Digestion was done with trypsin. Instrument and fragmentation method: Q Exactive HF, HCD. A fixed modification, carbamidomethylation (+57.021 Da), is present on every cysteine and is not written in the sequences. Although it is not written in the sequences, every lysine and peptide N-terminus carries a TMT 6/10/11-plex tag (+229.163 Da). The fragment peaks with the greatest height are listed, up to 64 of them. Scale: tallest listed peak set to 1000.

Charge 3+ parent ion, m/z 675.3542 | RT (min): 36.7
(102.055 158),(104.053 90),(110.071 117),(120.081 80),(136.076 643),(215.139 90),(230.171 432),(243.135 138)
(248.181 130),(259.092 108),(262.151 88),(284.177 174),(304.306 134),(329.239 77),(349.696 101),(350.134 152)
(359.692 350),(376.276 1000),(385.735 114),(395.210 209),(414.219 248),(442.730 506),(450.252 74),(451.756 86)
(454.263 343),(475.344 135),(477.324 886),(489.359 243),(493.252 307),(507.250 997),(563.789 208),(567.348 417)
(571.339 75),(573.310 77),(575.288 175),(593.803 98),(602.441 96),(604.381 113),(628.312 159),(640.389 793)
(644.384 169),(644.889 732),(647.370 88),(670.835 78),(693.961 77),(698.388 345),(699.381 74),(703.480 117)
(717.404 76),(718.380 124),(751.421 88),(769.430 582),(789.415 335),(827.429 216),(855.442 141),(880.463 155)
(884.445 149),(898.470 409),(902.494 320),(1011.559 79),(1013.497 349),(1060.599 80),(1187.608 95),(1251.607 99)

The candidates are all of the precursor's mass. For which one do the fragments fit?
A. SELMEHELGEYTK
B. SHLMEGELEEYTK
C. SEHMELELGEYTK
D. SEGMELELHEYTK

Candidate B. Matched b and y ions per candidate: 5 for A, 19 for B, 5 for C and 5 for D.

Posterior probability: 99%
Ions assigned: 102.055 [imm E], 104.053 [imm M], 110.071 [imm H], 136.076 [imm Y], 215.139 [internal-EL-28], 230.171 [intact tag], 243.135 [internal-EL], 259.092 [internal-EE], 284.177 [b3^2], 349.696 [b4^2], 376.276 [y1], 414.219 [b5^2], 442.730 [b6^2], 454.263 [b2], 477.324 [y2], 507.250 [b7^2], 563.789 [b8^2], 567.348 [b3], 628.312 [b9^2], 640.389 [y3], 698.388 [b4], 751.421 [y4-18], 769.430 [y4], 827.429 [b5], 880.463 [y5-18], 884.445 [b6], 898.470 [y5], 1011.559 [y6], 1013.497 [b7]